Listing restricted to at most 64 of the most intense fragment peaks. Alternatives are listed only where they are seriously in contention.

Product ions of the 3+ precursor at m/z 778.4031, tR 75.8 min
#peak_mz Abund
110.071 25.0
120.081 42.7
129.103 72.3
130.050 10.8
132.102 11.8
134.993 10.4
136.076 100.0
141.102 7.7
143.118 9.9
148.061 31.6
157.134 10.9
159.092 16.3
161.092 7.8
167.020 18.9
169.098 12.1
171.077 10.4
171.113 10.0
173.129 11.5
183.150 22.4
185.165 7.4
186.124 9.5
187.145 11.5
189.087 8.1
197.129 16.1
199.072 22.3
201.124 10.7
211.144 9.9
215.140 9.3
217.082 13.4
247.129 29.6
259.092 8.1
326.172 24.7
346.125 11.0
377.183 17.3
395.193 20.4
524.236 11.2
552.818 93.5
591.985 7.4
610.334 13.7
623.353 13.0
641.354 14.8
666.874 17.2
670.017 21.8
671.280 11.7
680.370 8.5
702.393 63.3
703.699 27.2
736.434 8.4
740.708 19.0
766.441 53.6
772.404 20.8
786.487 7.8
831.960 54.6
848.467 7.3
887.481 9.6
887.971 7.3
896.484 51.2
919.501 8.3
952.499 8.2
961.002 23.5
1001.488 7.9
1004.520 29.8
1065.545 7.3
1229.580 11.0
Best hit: [Gln->pyro-Glu]-QLTSEEMKAIDGLNRNVRYL - confident, 99%
Formula: C100H165N29O33S; Precursor mass error: +1.3 ppm; Bonds covered: 11 of 19; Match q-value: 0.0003
Ion assignments: 132.10 y1; 136.08 immonium Y; 143.12 internal GL-CO; 161.09 internal TS-CO; 171.08 internal TS-H2O; 171.11 internal GL; 187.15 internal LT-CO; 189.09 internal TS; 197.13 a2; 199.07 internal SE-H2O; 215.14 internal LT; 217.08 internal SE; 259.09 internal EE; 326.17 b3; 346.13 internal SEE; 395.19 b4-H2O; 524.24 b5-H2O; 552.82 y9^2; 610.33 y10^2; 666.87 y11^2; 670.02 y17^3; 702.39 y12^2; 703.70 y18^3; 766.44 y13^2; 772.40 precursor-H2O^3; 831.96 y14^2; 887.48 y15-H2O^2; 887.97 y15-NH3^2; 896.48 y15^2; 952.50 y16-NH3^2; 961.00 y16^2; 1004.52 y17^2; 1229.58 b11

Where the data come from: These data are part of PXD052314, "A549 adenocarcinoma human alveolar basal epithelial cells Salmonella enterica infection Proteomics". The study covers Escherichia coli and Homo sapiens. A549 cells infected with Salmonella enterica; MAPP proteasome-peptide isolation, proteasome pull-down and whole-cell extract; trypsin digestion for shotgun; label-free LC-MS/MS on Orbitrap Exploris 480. Experimental condition: strain: A549; material: cells. Digestion: none; peptides measured without protease treatment. For these measurements the instrument was Orbitrap Exploris 480 and fragmentation was done by HCD.